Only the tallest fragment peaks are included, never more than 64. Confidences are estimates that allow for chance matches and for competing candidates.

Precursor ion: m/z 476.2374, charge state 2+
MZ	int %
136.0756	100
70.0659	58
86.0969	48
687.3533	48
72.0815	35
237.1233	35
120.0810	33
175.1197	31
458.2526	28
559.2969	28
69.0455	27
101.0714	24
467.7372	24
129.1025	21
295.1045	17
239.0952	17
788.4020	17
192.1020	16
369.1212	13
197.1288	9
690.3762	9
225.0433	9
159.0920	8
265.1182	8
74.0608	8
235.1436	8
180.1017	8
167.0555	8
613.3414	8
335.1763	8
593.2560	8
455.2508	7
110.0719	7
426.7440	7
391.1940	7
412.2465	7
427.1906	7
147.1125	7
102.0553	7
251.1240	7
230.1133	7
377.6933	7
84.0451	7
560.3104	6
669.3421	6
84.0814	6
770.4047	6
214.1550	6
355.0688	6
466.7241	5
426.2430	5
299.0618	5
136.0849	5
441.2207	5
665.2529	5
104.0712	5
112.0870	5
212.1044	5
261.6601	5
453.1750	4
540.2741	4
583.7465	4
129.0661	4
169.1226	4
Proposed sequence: YTQTPWR (98%)
Mods: none; Chemical formula: C44H62N12O12; Theoretical neutral mass: 950.4610 Da; Mass error: -0.8 ppm; Matched intensity: 48%; Source protein: Serine-rich coiled-coil domain-containing protein 2 (CCSER2, Q9H7U1); Taxon: Homo sapiens; Precursor neutral mass: 950.460 Da
Ion assignments: 70.0659 immonium P | 74.0608 immonium T | 84.0451 immonium Q-NH3 | 101.0714 immonium Q | 112.0870 immonium R-NH3 | 136.0756 immonium Y | 159.0920 immonium W | 175.1197 y1 | 212.1044 int(TQ-H2O) | 230.1133 int(TQ) | 237.1233 a2 | 265.1182 b2 | 335.1763 y5-H2O²⁺ | 441.2207 y3-NH3 | 458.2526 y3 | 559.2969 y4 | 669.3421 y5-H2O | 687.3533 y5 | 770.4047 y6-H2O | 788.4020 y6

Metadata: The sample was taken from Homo sapiens. Conditions of this sample: strain: U2OS; extract: His10-SUMO-2 conjugate purification (denaturing). Cleaved with trypsin. Tandem mass spectra were obtained by HCD.